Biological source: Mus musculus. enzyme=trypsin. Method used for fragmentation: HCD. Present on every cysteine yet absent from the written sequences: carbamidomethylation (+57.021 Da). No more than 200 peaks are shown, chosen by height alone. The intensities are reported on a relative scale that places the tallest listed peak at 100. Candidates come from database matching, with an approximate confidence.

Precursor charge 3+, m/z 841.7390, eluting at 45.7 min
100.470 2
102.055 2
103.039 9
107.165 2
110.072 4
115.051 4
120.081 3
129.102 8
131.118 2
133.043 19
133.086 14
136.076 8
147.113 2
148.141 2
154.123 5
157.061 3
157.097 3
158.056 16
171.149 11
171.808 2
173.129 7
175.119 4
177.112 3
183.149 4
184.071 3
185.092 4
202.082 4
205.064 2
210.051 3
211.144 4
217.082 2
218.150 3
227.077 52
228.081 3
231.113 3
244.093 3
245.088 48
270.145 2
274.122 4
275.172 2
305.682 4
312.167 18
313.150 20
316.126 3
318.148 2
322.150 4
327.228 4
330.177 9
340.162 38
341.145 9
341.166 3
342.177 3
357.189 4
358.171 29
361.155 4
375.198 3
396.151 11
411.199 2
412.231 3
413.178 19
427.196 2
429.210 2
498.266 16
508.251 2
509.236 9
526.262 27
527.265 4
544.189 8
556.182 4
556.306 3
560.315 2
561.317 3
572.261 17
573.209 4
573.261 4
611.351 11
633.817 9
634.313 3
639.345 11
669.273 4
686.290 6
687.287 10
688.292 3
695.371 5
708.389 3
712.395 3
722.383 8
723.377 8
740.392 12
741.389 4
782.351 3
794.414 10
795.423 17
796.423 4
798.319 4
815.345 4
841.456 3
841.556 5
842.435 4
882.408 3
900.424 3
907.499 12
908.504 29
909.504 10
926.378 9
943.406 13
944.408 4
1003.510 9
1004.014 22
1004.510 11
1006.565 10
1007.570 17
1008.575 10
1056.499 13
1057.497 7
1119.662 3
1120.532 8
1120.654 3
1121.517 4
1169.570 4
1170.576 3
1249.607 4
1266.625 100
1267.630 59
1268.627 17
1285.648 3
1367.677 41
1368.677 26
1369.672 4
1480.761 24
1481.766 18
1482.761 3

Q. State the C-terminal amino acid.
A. Lysine, written K.

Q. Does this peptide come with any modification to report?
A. Yes, record carbamylation on the N-terminus.

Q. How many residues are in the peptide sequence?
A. 22 residues long.

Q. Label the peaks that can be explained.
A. 147.113 is y1, 275.172 is y2, 412.231 is y3, 572.261 is y4, 687.287 is y5, 815.345 is y6, 943.406 is y7, 1169.570 is y9, 1266.625 is y10, 633.817 is y10^2, 1367.677 is y11, 1480.761 is y12, 1003.510 is y18^2, 158.056 is b1, 245.088 is b2, 358.171 is b3, 129.102 is y1-H2O, 669.273 is y5-H2O, 926.378 is y7-NH3, 1249.607 is y10-NH3, 227.077 is b2-H2O, 340.162 is b3-H2O, 341.145 is b3-NH3, 798.319 is b8-H2O, 330.177 is a3, 115.051 is internal GG, 157.097 is internal PS-CO, 183.149 is internal PL-CO, 184.071 is internal SGG-H2O, 185.092 is internal PS, 202.082 is internal SGG, 211.144 is internal PL, 244.093 is internal QD, 274.122 is internal LC, 316.126 is internal SGGN, 342.177 is internal GGNI, 361.155 is internal SLC, 413.178 is internal PSGGN, 526.262 is internal PSGGNI, 695.371 is internal PLLQQD, 110.072 is immonium H, 133.043 is immonium C(cam), 228.081 is b2-H2O+i, 341.166 is b3-H2O+i, 527.265 is internal PSGGNI+i, 573.261 is y4+i, 634.313 is y10^2+i, 688.292 is y5+i, 944.408 is y7+i, 1004.014 is y18^2+i, 1004.510 is y18^2+2i, 1170.576 is y9+i, 1267.630 is y10+i, 1268.627 is y10+2i, 1368.677 is y11+i, 1369.672 is y11+2i, 1481.766 is y12+i, 1482.761 is y12+2i

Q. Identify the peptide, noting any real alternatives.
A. [Carbamyl]-NSLCPSGGNILTPLLQQDCHQK (0.90)

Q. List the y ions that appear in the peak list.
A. y1, y2, y3, y4, y5, y6, y7, y9, y10, y11, y12 and y18.

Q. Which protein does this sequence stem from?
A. CD81 antigen (Cd81, P35762), residues 172 to 193.